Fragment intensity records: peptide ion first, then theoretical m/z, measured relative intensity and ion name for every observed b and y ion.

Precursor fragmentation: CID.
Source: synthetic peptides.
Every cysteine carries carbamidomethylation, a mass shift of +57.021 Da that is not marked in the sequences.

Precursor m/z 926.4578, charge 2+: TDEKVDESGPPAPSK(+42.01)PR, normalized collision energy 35
272.172	4	y2
346.124	3	b3
442.277	5	y3
474.219	4	b4
529.309	2	y4
529.735	1	b10 2+
573.288	17	b5
582.804	1	y11 2+
626.362	97	y5
688.315	16	b6
697.399	5	y6
753.899	22	y14 2+
794.452	13	y7
817.357	16	b7
818.420	100	y15 2+
875.934	2	y16 2+
891.505	76	y8
904.389	21	b8
948.526	53	y9
961.411	18	b9
1035.558	43	y10
1058.464	2	b10
1155.516	1	b11
1164.601	29	y11
1226.554	45	b12
1279.628	47	y12
1323.606	1	b13
1378.696	23	y13
1410.638	3	b14
1580.744	11	b15

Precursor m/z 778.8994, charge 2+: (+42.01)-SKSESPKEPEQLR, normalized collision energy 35
258.145	5	b2
288.203	2	y2
329.656	2	b6 2+
345.177	6	b3
386.203	8	y6 2+
393.703	2	b7 2+
416.262	22	y3
450.251	1	y7 2+
458.225	1	b8 2+
474.219	2	b4
498.777	14	y8 2+
542.293	5	y9 2+
545.304	3	y4
561.251	4	b5
571.272	2	b10 2+
606.815	6	y10 2+
635.302	4	b11 2+
642.357	98	y5
650.331	62	y11 2+
658.304	32	b6
691.844	7	b12 2+
714.378	30	y12 2+
771.400	64	y6
786.399	5	b7
899.495	19	y7
915.442	24	b8
996.547	100	y8
1012.495	1	b9
1083.579	43	y9
1141.537	5	b10
1212.622	9	y10
1269.596	2	b11
1299.654	11	y11
1382.680	8	b12

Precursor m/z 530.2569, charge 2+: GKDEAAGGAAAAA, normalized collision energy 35
161.092	6	y2
186.124	4	b2
232.129	3	y3
301.151	2	b3
303.166	4	y4
374.203	2	y5
414.696	9	b10 2+
430.193	5	b4
431.225	4	y6
450.215	59	b11 2+
485.733	100	b12 2+
488.246	16	y7
501.230	18	b5
501.746	4	y12 2+
559.283	9	y8
572.267	34	b6
629.289	8	b7
630.321	6	y9
686.310	6	b8
757.348	14	b9
759.363	1	y10
828.385	23	b10
874.390	2	y11
899.422	53	b11
970.459	3	b12

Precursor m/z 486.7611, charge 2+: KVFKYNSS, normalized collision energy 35
193.082	8	y2
228.171	9	b2
307.125	3	y3
373.179	5	y6 2+
375.239	15	b3
390.724	4	b6 2+
422.714	2	y7 2+
434.240	12	b7 2+
470.188	15	y4
503.334	11	b4
598.283	12	y5
666.397	3	b5
745.352	100	y6
780.440	9	b6
844.420	85	y7
867.472	2	b7

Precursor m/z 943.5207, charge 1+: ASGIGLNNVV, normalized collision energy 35
445.241	2	y4
499.287	7	b6
613.330	7	b7
615.346	6	y6
727.373	12	b8
728.430	7	y7
785.452	17	y8
826.442	100	b9
872.484	1	y9

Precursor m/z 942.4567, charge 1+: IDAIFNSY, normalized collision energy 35
383.156	4	y3
413.239	12	b4
530.225	15	y4
560.308	49	b5
674.351	51	b6
714.346	4	y6
761.383	100	b7
829.373	7	y7

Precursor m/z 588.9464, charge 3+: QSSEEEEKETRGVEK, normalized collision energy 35
216.098	4	b2
276.155	5	y2
303.130	1	b3
345.201	100	y6 2+
375.224	21	y3
409.722	18	y7 2+
432.173	8	b4
473.769	99	y8 2+
538.723	63	b9 2+
561.215	12	b5
602.812	53	y10 2+
667.333	74	y11 2+
689.394	8	y6
690.258	5	b6
731.855	13	y12 2+
745.342	2	b13 2+
775.371	100	y13 2+
809.863	87	b14 2+
818.437	32	y7
819.300	23	b7
946.532	1	y8
947.395	1	b8

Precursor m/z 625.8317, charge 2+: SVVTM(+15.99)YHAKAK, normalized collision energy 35
187.108	16	b2
218.150	19	y2
286.176	18	b3
346.245	15	y3
387.224	8	b4
417.282	31	y4
417.694	11	b7 2+
432.723	4	y7 2+
453.213	2	b8 2+
483.247	59	y8 2+
517.260	11	b9 2+
532.781	100	y9 2+
534.259	11	b5
552.779	44	b10 2+
554.341	49	y5
582.316	10	y10 2+
697.323	8	b6
717.404	38	y6
834.381	19	b7
864.440	26	y7
905.419	31	b8
965.487	52	y8
1033.514	30	b9
1064.556	27	y9
1104.551	29	b10

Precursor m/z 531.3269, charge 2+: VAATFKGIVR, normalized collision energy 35
171.113	13	b2
175.119	21	y1
242.150	6	b3
274.187	6	y2
286.698	4	y5 2+
338.195	1	b7 2+
343.198	7	b4
360.232	7	y6 2+
387.271	5	y3
394.737	3	b8 2+
410.756	29	y7 2+
444.293	62	y4
446.274	100	y8 2+
481.793	50	y9 2+
490.266	12	b5
572.388	39	y5
618.361	5	b6
675.382	3	b7
719.456	38	y6
788.466	4	b8
820.504	23	y7
887.535	8	b9
891.541	22	y8
962.578	3	y9

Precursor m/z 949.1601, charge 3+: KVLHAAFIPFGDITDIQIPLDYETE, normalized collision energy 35
440.774	5	b8 2+
648.859	4	b12 2+
705.401	4	b13 2+
755.924	4	b14 2+
767.456	3	b7
813.438	7	b15 2+
866.378	49	y7
869.980	19	b16 2+
880.540	13	b8
934.009	18	b17 2+
979.462	6	y8
990.551	100	b18 2+
1039.078	1	b19 2+
1095.620	6	b20 2+
1107.520	5	y9
1153.133	9	b21 2+
1220.604	2	y10
1234.665	10	b22 2+
1299.186	33	b23 2+
1349.710	7	b24 2+
1965.933	1	y17

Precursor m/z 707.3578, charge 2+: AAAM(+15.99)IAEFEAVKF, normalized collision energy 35
294.181	33	y2
361.154	2	b4
370.703	1	y6 2+
393.250	4	y3
464.287	7	y4
474.238	5	b5
527.284	2	y9 2+
545.275	7	b6
593.329	8	y5
600.802	2	y10 2+
624.818	46	b12 2+
636.321	9	y11 2+
671.839	6	y12 2+
674.318	12	b7
740.398	8	y6
821.386	6	b8
869.440	11	y7
940.477	12	y8
950.429	11	b9
1021.466	12	b10
1053.562	5	y9
1120.534	100	b11
1200.597	2	y10
1248.629	2	b12
1271.634	1	y11